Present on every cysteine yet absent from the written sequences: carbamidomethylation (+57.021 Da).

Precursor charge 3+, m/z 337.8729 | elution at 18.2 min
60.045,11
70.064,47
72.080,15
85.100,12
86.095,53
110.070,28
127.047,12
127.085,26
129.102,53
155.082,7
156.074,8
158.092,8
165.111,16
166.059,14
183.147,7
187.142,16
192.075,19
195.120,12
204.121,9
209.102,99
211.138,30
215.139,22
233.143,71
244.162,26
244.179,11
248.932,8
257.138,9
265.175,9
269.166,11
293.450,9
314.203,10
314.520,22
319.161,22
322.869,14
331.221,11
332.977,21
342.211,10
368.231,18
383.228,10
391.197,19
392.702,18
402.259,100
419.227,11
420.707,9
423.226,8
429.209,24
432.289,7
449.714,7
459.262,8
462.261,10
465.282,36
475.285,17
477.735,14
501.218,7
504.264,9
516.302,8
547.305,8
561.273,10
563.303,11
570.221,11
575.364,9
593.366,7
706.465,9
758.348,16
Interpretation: AHPLKPVIH (prob. 0.90)
Formula: C48H78N14O10; Theoretical neutral mass: 1010.6025 Da; Precursor error: -5.6 ppm; Share of listed intensity explained: 42%; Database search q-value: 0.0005; Neutral mass: 1010.597 Da; Residues the ladder does not order: A1-H2
Assignments: 156.074 y1 | 269.166 y2 | 368.231 y3 | 465.282 y4 | 233.143 y4++ | 593.366 y5 | 706.465 y6 | 402.259 y7++ | 209.102 b2 | 70.064 imm. P | 72.080 imm. V | 86.095 imm. L/I | 110.070 imm. H

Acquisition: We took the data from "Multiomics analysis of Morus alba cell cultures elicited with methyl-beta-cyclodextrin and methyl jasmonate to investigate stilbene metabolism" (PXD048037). Sample species: Morus alba. Sample conditions: material: suspension culture cells; extract: total protein, phenol extraction, tryptic digest; time: 72 h. Protein cleavage by trypsin. Instrument = 6550 iFunnel Q-TOF LC/MS; fragmentation = CID.